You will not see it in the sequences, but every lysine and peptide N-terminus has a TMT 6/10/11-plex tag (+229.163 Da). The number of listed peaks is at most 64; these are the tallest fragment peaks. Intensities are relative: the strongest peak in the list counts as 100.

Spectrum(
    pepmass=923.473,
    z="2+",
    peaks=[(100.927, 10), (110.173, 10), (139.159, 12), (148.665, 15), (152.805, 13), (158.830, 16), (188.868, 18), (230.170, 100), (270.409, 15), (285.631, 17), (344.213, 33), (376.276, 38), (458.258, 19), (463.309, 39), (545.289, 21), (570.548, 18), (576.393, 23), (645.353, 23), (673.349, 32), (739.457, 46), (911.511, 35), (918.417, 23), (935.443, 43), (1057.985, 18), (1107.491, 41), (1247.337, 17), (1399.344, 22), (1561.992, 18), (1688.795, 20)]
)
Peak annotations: cleaved tag at 230.170 | b1 at 344.213 | y1 at 376.276 | b2 at 458.258 | y2 at 463.309 | b3 at 545.289 | y3 at 576.393 | a4 at 645.353 | b4 at 673.349 | y4 at 739.457 | y6 at 911.511 | b6-NH3 at 918.417 | b6 at 935.443 | b8 at 1107.491
Proposed sequence: NNSQFDGDYISK
Posterior probability: 99%
Modified residues: only the fixed ones
Formula: C75[13C]8H126N18[15N]2O27
Calculated mass: 1844.9310 Da
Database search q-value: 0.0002
Protein match: SUN domain-containing ossification factor (SUCO, A0A8C0LZV5)
Position in protein: 1031-1042
Protein's organism: Canis lupus
Neutral mass: 1844.931 Da

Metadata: Source organism: Canis lupus familiaris. APEX2 biotin-phenol labelling, SP3 digestion with trypsin, TMT10plex labelling, high-pH fractionation into 6 fractions, nanoLC on Orbitrap Fusion Lumos, data-dependent acquisition. Sample details: strain: MDCK-II. Enzyme used for proteolysis: trypsin. The instrument used was Orbitrap Fusion Lumos.